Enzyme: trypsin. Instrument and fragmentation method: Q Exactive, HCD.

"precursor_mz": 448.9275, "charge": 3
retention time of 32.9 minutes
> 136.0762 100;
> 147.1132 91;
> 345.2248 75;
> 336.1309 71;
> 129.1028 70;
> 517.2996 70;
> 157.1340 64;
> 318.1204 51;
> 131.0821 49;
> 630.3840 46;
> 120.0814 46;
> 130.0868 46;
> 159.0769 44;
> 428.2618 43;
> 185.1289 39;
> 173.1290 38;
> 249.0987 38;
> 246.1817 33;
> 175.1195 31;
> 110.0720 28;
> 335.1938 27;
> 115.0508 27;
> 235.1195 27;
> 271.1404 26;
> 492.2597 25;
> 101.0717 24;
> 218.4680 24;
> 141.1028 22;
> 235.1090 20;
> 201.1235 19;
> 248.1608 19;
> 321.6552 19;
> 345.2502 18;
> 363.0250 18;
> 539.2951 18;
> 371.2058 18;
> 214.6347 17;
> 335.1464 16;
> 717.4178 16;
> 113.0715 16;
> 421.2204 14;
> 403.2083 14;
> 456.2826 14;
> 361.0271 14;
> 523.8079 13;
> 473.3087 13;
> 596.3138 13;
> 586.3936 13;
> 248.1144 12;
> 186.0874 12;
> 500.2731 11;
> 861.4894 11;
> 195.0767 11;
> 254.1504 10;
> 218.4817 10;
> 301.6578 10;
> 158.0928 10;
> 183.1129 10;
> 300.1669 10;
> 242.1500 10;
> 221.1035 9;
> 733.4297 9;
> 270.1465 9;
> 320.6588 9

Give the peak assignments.
ion	m/z
y1	147.11
y2	246.18
y3	345.25
y3^2	173.13
y4	473.31
y5	586.39
y6	733.43
y7	861.49
b2	185.13
b3	242.15
y1-H2O	129.10
y1-NH3	130.09
y4-NH3	456.28
a2	157.13
int. AGK(gg)	371.21
imm Q	101.07

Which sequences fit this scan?
LAGK(gg)QM(ox)IQVVK
Probability correct: 99%

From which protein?
Mineralocorticoid receptor (NR3C2, P08235), residues 772 to 782.

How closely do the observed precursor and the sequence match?
Error in ppm: +0.9 (calculated m/z 448.9271).

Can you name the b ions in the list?
b2 and b3.